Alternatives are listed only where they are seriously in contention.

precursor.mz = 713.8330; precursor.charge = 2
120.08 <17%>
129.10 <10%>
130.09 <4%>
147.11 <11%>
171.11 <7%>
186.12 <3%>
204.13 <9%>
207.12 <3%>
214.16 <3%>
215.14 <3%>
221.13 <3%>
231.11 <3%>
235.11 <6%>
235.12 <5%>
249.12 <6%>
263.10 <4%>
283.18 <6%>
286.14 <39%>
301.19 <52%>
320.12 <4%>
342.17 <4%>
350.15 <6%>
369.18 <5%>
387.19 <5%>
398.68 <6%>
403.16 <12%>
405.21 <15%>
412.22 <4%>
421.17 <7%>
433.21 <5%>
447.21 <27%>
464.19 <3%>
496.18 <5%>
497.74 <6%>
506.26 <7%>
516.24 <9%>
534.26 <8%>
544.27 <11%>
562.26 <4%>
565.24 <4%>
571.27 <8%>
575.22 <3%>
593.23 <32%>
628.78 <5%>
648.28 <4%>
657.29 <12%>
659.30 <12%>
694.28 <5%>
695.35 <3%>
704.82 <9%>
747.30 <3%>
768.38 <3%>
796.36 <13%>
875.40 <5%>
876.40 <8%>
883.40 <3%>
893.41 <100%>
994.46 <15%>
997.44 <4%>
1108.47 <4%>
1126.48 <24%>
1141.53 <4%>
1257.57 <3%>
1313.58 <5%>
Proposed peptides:
#1 LGDFTPHDNEPGK, probability 0.99
Chemical formula: C62H91N17O22
Monoisotopic mass: 1425.6525 Da
Precursor mass error: -0.7 ppm
Share of listed intensity explained: 90%
Bonds covered: 12 of 12
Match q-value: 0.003
From protein: PAX3- and PAX7-binding protein 1 (PAXBP1, Q9Y5B6)
Position in protein: 238-250
Species: Homo sapiens
Neutral mass: 1425.651 Da
Specificity: one end was not made by the enzyme
Matched peaks:
m/z 147.11: y1
m/z 204.13: y2
m/z 301.19: y3
m/z 544.27: y5
m/z 659.30: y6
m/z 796.36: y7
m/z 398.68: y7++
m/z 893.41: y8
m/z 447.21: y8++
m/z 994.46: y9
m/z 497.74: y9++
m/z 1141.53: y10
m/z 571.27: y10++
m/z 628.78: y11++
m/z 1313.58: y12
m/z 657.29: y12++
m/z 171.11: b2
m/z 286.14: b3
m/z 433.21: b4
m/z 534.26: b5
m/z 883.40: b8
m/z 997.44: b9
m/z 1126.48: b10
m/z 129.10: y1-H2O
m/z 130.09: y1-NH3
m/z 186.12: y2-H2O
m/z 283.18: y3-H2O
m/z 412.22: y4-H2O
m/z 875.40: y8-H2O
m/z 562.26: y10-H2O++
m/z 648.28: y12-H2O++
m/z 516.24: b5-H2O
m/z 1108.47: b10-H2O
m/z 405.21: a4
m/z 506.26: a5
m/z 704.82: parent-H2O++
m/z 207.12: internal-PH-CO
m/z 221.13: internal-FT-CO
m/z 231.11: internal-FT-H2O
m/z 235.11: internal-DF-CO
m/z 235.12: internal-PH
m/z 249.12: internal-FT
m/z 263.10: internal-DF
m/z 320.12: internal-GDF
m/z 350.15: internal-PHD
m/z 421.17: internal-GDFT
m/z 464.19: internal-PHDN
m/z 496.18: internal-HDNE
m/z 593.23: internal-PHDNE
m/z 120.08: imm F

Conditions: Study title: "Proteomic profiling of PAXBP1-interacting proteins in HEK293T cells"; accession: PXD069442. Species: Homo sapiens. Conditions of this sample: strain: HEK293T; material: cells; extract: in-gel tryptic digest of gel slices. The proteins had been digested by trypsin. Acquired on Orbitrap Fusion with HCD.